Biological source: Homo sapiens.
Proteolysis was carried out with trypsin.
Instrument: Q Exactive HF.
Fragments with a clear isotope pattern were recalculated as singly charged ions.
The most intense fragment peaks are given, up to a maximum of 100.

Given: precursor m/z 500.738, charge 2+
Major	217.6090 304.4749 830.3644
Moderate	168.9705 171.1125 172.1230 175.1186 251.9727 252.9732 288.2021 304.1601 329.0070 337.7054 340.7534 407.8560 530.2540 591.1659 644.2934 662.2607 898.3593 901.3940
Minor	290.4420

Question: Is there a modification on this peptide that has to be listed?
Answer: Negative.

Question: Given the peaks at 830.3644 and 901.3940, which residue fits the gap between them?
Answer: The residue mass of alanine (A) is 71.0371, which matches the gap of 71.0296.

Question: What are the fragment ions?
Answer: b(2) 171.1125; y(1) 175.1186; y(2) 304.1601; y(4) 530.2540; y(5) 644.2934; y(7) 830.3644; y(8) 901.3940

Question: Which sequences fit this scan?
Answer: VAGENPEER
Conf.: confident, 99%

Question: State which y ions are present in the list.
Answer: y1, y2, y4, y5, y7 and y8.

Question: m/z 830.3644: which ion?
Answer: That's y(7) at m/z 830.3644, in other words the last 7 residues (GENPEER), charge 1+.

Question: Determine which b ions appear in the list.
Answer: b2.